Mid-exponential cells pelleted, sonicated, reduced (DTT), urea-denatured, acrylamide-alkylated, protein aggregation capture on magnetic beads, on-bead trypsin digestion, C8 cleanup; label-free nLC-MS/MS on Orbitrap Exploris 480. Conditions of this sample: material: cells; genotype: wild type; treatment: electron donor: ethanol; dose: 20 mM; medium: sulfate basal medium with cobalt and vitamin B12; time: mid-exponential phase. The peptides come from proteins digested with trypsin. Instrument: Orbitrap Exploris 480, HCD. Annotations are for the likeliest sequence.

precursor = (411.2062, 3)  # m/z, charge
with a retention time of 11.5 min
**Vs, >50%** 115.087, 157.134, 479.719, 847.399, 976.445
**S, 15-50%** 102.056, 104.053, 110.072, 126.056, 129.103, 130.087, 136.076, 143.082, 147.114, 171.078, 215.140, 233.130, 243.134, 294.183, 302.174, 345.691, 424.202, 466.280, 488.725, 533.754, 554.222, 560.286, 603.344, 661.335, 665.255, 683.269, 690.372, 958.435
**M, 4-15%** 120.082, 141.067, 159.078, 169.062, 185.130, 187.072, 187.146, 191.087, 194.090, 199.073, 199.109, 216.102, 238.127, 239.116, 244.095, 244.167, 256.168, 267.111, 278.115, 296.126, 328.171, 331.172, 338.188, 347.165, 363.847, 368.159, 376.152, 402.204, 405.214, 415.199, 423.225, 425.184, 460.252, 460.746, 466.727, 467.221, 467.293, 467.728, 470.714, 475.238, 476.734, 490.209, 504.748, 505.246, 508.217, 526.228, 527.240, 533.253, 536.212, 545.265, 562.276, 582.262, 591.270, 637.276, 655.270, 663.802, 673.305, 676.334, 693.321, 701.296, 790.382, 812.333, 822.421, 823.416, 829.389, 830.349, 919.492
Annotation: 102.056 = E immonium | 110.072 = H immonium | 115.087 = a2 | 120.082 = F immonium | 129.103 = y1-H2O | 130.087 = y1-NH3 | 143.082 = b2 | 147.114 = y1 | 157.134 = int. AI-CO | 159.078 = int. EG-CO | 169.062 = int. EG-H2O | 185.130 = int. AI | 187.072 = int. EG | 215.140 = int. IE-CO | 239.116 = int. TH | 243.134 = int. IE | 256.168 = b3 | 267.111 = int. HE | 294.183 = y2 | 331.172 = y5^2 | 363.847 = y9^3 | 368.159 = int. ETH | 405.214 = y3-H2O | 415.199 = y7-H2O^2 | 423.225 = y3 | 424.202 = y7^2 | 479.719 = y8-H2O^2 | 488.725 = y8^2 | 545.265 = y9^2 | 560.286 = y4 | 661.335 = y5 | 790.382 = y6 | 829.389 = y7-H2O | 847.399 = y7 | 958.435 = y8-H2O | 976.445 = y8
Best hit: AAIEGETHEFK (confidence 0.99)
Modifications: none | Chemical formula: C54H82N14O19 | Monoisotopic mass: 1230.5881 Da | Error: +7.1 ppm | Explained intensity: 58% | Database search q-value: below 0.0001 | Neutral mass: 1230.597 Da | Order not fixed by the main ion series: none